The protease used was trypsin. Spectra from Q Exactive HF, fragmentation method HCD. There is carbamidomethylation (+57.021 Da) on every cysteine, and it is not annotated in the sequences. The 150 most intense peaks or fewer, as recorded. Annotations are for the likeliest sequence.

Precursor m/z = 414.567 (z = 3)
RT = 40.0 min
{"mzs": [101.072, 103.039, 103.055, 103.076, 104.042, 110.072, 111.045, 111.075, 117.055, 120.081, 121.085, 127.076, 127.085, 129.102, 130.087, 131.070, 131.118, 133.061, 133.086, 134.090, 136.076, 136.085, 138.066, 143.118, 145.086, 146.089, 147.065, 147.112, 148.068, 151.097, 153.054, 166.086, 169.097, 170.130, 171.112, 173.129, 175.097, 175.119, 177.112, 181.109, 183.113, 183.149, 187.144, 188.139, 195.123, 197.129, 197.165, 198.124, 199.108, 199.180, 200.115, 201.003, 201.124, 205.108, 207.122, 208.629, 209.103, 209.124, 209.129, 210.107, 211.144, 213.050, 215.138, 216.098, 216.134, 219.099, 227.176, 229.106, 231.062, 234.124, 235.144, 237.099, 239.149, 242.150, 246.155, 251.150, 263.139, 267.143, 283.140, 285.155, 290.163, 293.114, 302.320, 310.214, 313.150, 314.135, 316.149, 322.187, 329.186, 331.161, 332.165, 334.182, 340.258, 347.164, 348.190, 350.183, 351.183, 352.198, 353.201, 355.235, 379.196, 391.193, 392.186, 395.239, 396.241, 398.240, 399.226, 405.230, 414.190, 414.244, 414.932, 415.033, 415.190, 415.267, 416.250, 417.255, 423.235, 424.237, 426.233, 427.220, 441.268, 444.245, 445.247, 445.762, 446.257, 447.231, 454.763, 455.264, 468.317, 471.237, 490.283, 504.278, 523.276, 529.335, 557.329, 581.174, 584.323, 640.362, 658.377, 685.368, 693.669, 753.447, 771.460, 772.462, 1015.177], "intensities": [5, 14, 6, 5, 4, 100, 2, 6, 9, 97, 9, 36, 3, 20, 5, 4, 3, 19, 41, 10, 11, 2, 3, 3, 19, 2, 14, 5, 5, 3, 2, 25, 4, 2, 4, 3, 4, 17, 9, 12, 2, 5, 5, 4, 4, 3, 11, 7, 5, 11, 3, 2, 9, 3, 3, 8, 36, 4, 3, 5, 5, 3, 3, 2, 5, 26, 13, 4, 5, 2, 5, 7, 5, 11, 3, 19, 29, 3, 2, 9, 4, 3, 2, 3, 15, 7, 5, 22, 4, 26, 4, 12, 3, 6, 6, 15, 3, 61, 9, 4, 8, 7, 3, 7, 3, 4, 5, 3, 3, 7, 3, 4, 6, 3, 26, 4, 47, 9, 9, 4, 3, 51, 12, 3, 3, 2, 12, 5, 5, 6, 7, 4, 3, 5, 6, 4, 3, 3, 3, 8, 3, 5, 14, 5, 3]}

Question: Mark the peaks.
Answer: y1 (166.086), y2 (263.139), y4 (471.237), y5 (584.323), y6 (685.368), b2 (216.134), b3 (331.161), b4 (444.245), b5 (557.329), b6 (658.377), b7 (771.460), b8^2 (454.763), b9^2 (490.283), b2-H2O (198.124), b2-NH3 (199.108), b3-H2O (313.150), b3-NH3 (314.135), b4-H2O (426.233), b4-NH3 (427.220), b6-H2O (640.362), b7-H2O (753.447), b8-H2O^2 (445.762), a2 (188.139), a4 (416.250), a5 (529.335), SDI internal (316.149), LHA internal (322.187), TLH internal (352.198), TLHA internal (423.235), H immonium (110.072), F immonium (120.081), H immonium M+1 (111.075), F immonium M+1 (121.085), b3 M+1 (332.165), TLH internal M+1 (353.201), a4 M+1 (417.255), TLHA internal M+1 (424.237), b4 M+1 (445.247), b8^2 M+1 (455.264), b7 M+1 (772.462)

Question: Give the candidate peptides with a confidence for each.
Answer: KSDIITLHAPF
Est. probability: 99%

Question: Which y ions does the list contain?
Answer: y1, y2, y4, y5 and y6.

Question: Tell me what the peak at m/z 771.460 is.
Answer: The peak at m/z 771.460 belongs to b7, i.e. the first 7 residues (KSDIITL), charge 1+.

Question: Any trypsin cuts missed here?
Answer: It contains 1, located after K1.